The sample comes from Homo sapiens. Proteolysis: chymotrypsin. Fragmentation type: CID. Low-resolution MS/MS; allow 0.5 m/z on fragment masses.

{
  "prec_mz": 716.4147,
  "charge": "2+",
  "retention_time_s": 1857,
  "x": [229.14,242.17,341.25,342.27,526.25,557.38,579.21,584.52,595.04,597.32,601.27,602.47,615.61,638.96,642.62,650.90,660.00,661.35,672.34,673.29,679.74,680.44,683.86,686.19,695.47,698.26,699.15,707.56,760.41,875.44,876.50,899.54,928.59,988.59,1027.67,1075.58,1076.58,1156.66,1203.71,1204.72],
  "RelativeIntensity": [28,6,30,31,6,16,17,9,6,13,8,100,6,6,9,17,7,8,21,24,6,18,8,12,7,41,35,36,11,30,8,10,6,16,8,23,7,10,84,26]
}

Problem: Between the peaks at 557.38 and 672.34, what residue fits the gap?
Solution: The gap equals 114.96 and corresponds to aspartate (D), which has a residue mass of 115.03.

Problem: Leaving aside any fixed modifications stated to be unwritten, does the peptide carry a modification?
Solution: Nope.

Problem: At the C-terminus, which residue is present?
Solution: Leucine or isoleucine (L/I)

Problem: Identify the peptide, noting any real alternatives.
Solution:
  FQEKKVDLSKPL (firm, 99%)

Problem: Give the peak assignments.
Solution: 229.14 = y2; 557.38 = y5; 602.47 = b10^2; 650.90 = b11^2; 661.35 = b5; 672.34 = y6; 707.56 = prec-18^2; 760.41 = b6; 875.44 = b7; 876.50 = b7 iso1; 899.54 = y8; 988.59 = b8; 1027.67 = y9; 1075.58 = b9; 1076.58 = b9 iso1; 1156.66 = y10; 1203.71 = b10; 1204.72 = b10 iso1